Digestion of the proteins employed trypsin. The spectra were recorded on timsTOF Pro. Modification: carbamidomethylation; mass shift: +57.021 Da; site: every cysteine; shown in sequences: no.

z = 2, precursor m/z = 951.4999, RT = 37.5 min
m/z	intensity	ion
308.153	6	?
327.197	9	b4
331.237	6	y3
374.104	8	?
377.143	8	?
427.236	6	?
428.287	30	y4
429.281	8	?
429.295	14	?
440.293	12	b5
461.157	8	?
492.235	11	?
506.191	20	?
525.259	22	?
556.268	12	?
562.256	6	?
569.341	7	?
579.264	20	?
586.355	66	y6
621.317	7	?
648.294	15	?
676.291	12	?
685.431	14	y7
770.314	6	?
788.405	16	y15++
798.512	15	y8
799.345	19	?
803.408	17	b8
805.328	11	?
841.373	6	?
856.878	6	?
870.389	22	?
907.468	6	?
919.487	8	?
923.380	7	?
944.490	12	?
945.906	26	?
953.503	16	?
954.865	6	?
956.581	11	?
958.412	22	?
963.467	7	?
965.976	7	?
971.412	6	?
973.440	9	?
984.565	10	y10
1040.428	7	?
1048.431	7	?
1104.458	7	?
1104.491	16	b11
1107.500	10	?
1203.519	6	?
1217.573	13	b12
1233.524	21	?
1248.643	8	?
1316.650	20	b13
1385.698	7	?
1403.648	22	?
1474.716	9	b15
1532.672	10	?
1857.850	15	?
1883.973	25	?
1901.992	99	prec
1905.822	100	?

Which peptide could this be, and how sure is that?
1. GVVALSEM[Oxidation]DGEIVGTPAIK, probability 0.99